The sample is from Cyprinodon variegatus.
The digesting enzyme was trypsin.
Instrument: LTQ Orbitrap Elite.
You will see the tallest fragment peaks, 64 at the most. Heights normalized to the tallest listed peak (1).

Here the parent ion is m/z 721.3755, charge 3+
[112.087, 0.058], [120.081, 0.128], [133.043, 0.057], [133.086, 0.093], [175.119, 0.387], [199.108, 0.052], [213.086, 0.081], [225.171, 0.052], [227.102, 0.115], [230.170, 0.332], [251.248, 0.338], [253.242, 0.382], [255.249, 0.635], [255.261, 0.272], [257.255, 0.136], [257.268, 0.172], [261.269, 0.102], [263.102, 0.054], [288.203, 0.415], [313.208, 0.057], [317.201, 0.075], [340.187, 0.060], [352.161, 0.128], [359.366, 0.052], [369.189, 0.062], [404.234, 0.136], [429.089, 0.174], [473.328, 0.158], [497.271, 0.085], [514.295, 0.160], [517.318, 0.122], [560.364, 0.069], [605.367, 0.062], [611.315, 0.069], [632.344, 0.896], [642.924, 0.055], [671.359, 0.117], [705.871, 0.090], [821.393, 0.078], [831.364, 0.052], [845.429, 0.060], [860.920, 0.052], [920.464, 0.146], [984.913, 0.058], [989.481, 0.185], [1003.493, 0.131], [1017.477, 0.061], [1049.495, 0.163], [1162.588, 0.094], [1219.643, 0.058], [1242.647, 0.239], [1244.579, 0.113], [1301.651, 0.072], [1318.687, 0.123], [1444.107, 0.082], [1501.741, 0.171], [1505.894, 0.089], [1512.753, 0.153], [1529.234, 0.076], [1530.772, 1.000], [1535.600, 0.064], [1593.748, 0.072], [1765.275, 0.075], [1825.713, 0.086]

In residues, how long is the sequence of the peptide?
16 residues in total.

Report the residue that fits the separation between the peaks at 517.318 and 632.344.
Gap of 115.026 observed, consistent with residue mass 115.027 for aspartate (D).

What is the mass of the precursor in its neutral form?
From (m/z − 1.00728) × 3 we get 2161.105 Da.

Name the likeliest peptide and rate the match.
- [TMT6plex]-SSLDPDRLEVC[Carbamidomethyl]FPELR, confident

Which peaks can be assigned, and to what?
imm R-NH3 112.087 | imm F 120.081 | imm C(cam) 133.043 | y1+ 175.119 | int. PE-CO 199.108 | int. DP 213.086 | int. PE 227.102 | intact tag 230.170 | y2+ 288.203 | b1+ 317.201 | int. PEL 340.187 | int. PDR 369.189 | b2+ 404.234 | y4-NH3+ 497.271 | y4+ 514.295 | b3+ 517.318 | int. PDRLE 611.315 | b4+ 632.344 | b10++ 671.359 | y6+ 821.393 | y7+ 920.464 | y8+ 1049.495 | y9+ 1162.588 | b9+ 1242.647 | y10-NH3+ 1301.651 | y10+ 1318.687 | b11+ 1501.741 | y12-H2O+ 1512.753 | y12+ 1530.772